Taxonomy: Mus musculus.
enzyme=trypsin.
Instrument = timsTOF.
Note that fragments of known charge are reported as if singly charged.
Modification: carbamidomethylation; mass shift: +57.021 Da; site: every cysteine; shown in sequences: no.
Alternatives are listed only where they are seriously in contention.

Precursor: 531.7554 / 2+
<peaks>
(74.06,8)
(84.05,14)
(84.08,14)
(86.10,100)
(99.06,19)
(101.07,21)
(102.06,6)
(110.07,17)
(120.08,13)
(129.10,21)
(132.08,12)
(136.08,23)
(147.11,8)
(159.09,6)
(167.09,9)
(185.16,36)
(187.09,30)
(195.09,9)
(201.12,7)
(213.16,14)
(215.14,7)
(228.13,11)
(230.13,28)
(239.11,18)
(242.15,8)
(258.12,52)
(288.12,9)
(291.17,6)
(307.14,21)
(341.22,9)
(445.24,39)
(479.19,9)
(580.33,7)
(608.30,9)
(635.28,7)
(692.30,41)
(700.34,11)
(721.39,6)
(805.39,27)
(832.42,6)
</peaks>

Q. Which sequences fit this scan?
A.
1. AWIGGVGDCK	0.99

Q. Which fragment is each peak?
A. 84.08 (immonium K-NH3) | 86.10 (immonium L/I) | 129.10 (y1-H2O) | 147.11 (y1) | 159.09 (immonium W) | 228.13 (int. IGG) | 230.13 (a2) | 258.12 (b2) | 307.14 (y2) | 479.19 (y4) | 635.28 (y6) | 692.30 (y7) | 805.39 (y8)

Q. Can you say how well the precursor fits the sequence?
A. The calculated m/z equals 531.7555; accordingly, the error equals -0.2 ppm.